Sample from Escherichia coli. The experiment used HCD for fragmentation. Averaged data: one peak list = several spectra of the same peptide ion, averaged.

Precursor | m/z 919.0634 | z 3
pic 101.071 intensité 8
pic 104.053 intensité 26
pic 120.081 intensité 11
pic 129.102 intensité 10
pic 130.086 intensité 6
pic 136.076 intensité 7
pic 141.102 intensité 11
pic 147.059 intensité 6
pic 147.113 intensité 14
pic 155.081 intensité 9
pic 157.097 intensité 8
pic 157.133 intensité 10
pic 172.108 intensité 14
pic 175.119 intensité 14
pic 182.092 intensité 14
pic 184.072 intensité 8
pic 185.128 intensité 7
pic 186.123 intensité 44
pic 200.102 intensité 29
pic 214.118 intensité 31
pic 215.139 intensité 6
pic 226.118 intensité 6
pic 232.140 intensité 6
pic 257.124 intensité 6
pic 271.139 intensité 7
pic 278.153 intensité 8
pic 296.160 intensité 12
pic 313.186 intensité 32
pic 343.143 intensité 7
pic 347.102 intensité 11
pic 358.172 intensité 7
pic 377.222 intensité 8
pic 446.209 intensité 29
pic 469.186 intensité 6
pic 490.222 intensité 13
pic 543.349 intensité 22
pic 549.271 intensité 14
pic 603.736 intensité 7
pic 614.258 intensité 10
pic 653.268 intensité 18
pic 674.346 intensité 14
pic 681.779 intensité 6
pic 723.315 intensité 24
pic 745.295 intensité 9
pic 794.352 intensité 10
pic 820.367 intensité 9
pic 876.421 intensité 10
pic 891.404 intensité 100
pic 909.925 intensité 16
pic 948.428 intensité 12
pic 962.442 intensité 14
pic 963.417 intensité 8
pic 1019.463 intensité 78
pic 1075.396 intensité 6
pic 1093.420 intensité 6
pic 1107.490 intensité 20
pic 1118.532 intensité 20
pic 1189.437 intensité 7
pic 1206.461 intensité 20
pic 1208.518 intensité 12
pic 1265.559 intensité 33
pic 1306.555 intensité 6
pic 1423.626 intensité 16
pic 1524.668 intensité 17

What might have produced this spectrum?
NVGSFDNNDENVGSGMVGAPAC(pam)GDVMK
Estimated probability: 99%

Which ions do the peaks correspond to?
104.05 [M immonium] | 120.08 [F immonium] | 129.10 [y1-H2O] | 130.09 [y1-NH3] | 147.11 [y1] | 157.10 [internal VG] | 186.12 [a2] | 214.12 [b2] | 226.12 [internal GAP] | 271.14 [b3] | 278.15 [y2] | 343.14 [internal PAC(pam)] | 347.10 [internal C(pam)GD] | 358.17 [b4] | 377.22 [y3] | 446.21 [y8++] | 549.27 [y5] | 614.26 [internal PAC(pam)GDV] | 723.32 [y6] | 794.35 [y7] | 891.40 [y8] | 962.44 [y9] | 1019.46 [y10] | 1075.40 [b10-NH3] | 1118.53 [y11] | 1189.44 [b11-NH3] | 1206.46 [b11]

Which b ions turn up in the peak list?
b2, b3, b4 and b11.

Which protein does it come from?
Iron-sulfur cluster assembly scaffold protein IscU (iscU, P0ACD4), residues 16 to 42.